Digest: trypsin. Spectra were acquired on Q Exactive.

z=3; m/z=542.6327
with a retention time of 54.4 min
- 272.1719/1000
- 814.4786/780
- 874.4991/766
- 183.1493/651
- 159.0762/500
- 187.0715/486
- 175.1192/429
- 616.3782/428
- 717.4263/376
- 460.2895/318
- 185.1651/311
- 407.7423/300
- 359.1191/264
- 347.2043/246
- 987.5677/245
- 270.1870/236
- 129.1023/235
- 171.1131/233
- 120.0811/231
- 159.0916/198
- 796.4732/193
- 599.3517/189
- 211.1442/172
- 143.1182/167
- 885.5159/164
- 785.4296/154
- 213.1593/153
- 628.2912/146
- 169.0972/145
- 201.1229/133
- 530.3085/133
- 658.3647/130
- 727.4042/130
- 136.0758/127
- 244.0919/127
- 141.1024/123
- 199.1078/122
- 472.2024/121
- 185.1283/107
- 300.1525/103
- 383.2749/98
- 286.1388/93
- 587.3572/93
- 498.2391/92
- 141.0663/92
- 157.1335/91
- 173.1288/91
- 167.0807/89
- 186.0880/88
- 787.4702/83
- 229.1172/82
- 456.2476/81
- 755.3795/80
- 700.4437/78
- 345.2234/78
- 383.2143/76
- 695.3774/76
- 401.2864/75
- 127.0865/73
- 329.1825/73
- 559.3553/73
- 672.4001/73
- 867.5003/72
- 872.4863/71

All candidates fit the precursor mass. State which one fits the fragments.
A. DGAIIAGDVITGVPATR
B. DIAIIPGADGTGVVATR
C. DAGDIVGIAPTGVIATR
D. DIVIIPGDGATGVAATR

C (DAGDIVGIAPTGVIATR). The b and y ion matches total 5 for A, 4 for B, 14 for C and 3 for D.

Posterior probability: 0.99
Explained peaks: 814.4786 -> y8 | 159.0762 -> a2 | 187.0715 -> b2 | 175.1192 -> y1 | 616.3782 -> y6 | 717.4263 -> y7 | 460.2895 -> y4 | 407.7423 -> y8++ | 359.1191 -> b4 | 347.2043 -> y3 | 796.4732 -> y8-H2O | 599.3517 -> y6-NH3 | 885.5159 -> y9 | 628.2912 -> b7 | 244.0919 -> b3 | 472.2024 -> b5 | 286.1388 -> internal GDI | 559.3553 -> y5 | 867.5003 -> y9-H2O